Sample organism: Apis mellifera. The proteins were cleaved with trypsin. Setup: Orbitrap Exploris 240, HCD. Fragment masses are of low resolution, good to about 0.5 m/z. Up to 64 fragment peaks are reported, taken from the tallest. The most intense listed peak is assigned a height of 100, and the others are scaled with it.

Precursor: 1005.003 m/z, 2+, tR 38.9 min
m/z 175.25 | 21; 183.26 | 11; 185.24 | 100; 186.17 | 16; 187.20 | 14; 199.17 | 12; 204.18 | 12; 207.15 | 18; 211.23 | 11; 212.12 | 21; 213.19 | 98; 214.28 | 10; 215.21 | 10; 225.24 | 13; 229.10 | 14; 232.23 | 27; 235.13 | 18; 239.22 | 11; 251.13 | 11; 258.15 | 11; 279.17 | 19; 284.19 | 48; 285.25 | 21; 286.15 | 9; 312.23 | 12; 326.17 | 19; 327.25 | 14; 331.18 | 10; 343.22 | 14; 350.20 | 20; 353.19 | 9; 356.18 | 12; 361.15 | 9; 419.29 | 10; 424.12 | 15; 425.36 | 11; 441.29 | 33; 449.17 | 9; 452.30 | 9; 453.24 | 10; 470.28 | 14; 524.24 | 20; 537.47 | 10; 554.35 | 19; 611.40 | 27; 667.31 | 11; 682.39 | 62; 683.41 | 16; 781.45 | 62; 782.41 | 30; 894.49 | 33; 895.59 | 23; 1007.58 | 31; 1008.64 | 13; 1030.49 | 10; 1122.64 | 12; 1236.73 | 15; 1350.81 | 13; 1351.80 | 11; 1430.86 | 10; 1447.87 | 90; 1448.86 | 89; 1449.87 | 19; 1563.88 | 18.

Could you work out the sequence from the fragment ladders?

At charge 2+, a precursor m/z of 1005.003 gives a neutral mass of 2007.991 Da.

Stepping through the y ions from the C-terminus, beginning from water plus a proton (19.018):
y1 175.25: +156.23 = R
y2 232.23: +56.98 = G
y3 361.15: +128.92 = E
y4 524.24: +163.09 = Y
y5 611.40: +87.16 = S
y6 682.39: +70.99 = A
y7 781.45: +99.06 = V
y8 894.49: +113.04 = L/I
y9 1007.58: +113.09 = L/I
y10 1122.64: +115.06 = D
y11 1236.73: +114.09 = N
y12 1350.81: +114.08 = N
y13 1447.87: +97.06 = P
MH+ exceeds the last y ion by 561.13, corresponding to a gap of unknown composition

b series | from N-terminus | start H+ (1.007):
b2 213.19: +212.18 = a gap consistent with D + P, or L/I + V
b3 284.19: +71.00 = A

Across the two ladders, b 284.19 to the complement of y 1447.87: 277.95 = a gap consistent with D + Y, or F + M, or M + M(+15.99)

Result: <gap 212.18>A<gap 277.95>PNNDLLVASYEGR, incomplete where a mass is shown. L = Leu or Ile.

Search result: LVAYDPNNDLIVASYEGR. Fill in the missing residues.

212.18 = LV (calculated 212.152)
277.95 = YD (calculated 278.090)
Whole peptide: calculated 2007.990 Da, measured 2007.991.

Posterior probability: 0.99
Peak annotations:
| m/z | ion |
|---|---|
| 175.25 | y(1) |
| 185.24 | a(2) |
| 213.19 | b(2) |
| 232.23 | y(2) |
| 284.19 | b(3) |
| 343.22 | y(3)-H2O |
| 361.15 | y(3) |
| 419.29 | a(4) |
| 524.24 | y(4) |
| 611.40 | y(5) |
| 682.39 | y(6) |
| 683.41 | y(6) isotope |
| 781.45 | y(7) |
| 782.41 | y(7) isotope |
| 894.49 | y(8) |
| 895.59 | y(8) isotope |
| 1007.58 | y(9) |
| 1008.64 | y(9) isotope |
| 1122.64 | y(10) |
| 1236.73 | y(11) |
| 1350.81 | y(12) |
| 1351.80 | y(12) isotope |
| 1447.87 | y(13) |
| 1448.86 | y(13) isotope |